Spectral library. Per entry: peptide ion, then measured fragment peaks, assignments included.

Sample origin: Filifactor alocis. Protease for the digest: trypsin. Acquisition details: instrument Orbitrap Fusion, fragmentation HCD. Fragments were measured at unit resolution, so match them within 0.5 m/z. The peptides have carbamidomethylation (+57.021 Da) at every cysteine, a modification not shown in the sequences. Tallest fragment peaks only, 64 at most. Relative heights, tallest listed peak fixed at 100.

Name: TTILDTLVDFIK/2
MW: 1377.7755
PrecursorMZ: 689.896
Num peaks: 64
147.08 7 y1
156.98 9
159.00 2
175.07 30 a2
185.06 28 b2-H2O
187.09 9
199.12 17
203.06 41 b2
215.15 7
226.15 5
227.14 10
229.14 2
243.16 2 y2-NH3
253.08 3
254.04 4
260.24 5 y2
298.10 67 b3-H2O
299.11 7
312.14 5
316.09 18 b3
328.18 3
330.19 4
342.20 7
358.16 3
362.16 3
401.23 3 a4
407.27 13 y3
411.21 3 b4-H2O
425.23 3
429.24 8 b4
443.26 6
475.17 3
522.26 19 y4
523.25 5 y4+i
524.27 3
544.22 5 b5
621.33 18 y5
622.33 6 y5+i
627.38 3 b6-H2O
657.37 3
659.21 5
673.28 3
705.33 3
734.38 13 y6
735.38 5 y6+i
786.39 3
804.33 7
805.34 3
835.43 31 y7
836.44 13 y7+i
899.39 3
917.35 5
932.41 8 y8-H2O
933.35 3
950.42 85 y8
951.38 38 y8+i
952.23 4
1045.53 8 y9-H2O
1046.50 5
1063.47 100 y9
1064.47 51 y9+i
1065.40 3
1176.54 43 y10
1177.51 26 y10+i
Estimated probability: 99%

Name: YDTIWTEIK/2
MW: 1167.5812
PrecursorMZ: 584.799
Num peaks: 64
147.03 13 y1
149.01 10
159.07 8 imm(W)
169.15 7
171.10 36
173.08 8
185.17 16
187.07 19
199.17 35
200.16 11
201.10 17
207.08 15
215.12 9
231.22 10
233.09 37
251.06 48 a2
260.13 23 y2
279.04 53 b2
280.02 7
344.10 7
362.08 32 b3-H2O
371.23 21
380.11 30 b3
389.17 9 y3
395.17 9 y6^2
399.03 10
417.12 17
435.57 8
447.22 8
472.26 11 y4-H2O
490.29 29 y4
491.24 10 y4+i
530.44 12
567.17 9
575.94 13 precursor-H2O^2
598.13 8
613.22 9
614.39 9
631.23 8
676.32 100 y5
677.39 43 y5+i
705.44 11
768.17 8
769.44 12
770.22 12
789.28 39 y6
790.30 14 y6+i
806.37 13
807.40 12
808.58 8
869.49 12
870.39 21
872.47 9 y7-H2O
890.44 76 y7
891.40 43 y7+i
904.46 11
905.40 15
957.39 18
968.49 8
969.39 19
970.43 18
987.30 13
1005.41 29 y8
1006.33 21 y8+i
Estimated probability: 99%